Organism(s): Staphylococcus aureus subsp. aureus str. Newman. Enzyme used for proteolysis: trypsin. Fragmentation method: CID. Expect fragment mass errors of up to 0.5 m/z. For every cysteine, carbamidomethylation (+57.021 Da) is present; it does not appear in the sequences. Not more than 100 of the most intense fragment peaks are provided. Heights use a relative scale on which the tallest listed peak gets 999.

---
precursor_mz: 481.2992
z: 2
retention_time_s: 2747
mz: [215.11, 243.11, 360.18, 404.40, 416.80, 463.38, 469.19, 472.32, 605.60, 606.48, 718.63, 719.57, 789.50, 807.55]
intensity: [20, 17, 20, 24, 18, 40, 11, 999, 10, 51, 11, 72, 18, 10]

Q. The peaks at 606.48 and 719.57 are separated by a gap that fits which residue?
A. Measured gap 113.09 versus residue mass 113.08: a match to leucine or isoleucine (L/I).

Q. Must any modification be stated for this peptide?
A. Yes, the peptide carries a heavy SILAC label on K6 and a heavy SILAC label on K8.

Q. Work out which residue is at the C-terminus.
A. Lysine, i.e. K.

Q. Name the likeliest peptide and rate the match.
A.
  ELLSDK[+8.0142]IK[+8.0142] | 0.99

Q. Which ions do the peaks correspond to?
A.
* 472.32 = precursor-H2O++
* 719.57 = y6+
* 606.48 = y5+
* 404.40 = y3+
* 360.18 = y6++
* 789.50 = b7-H2O+
* 807.55 = b7+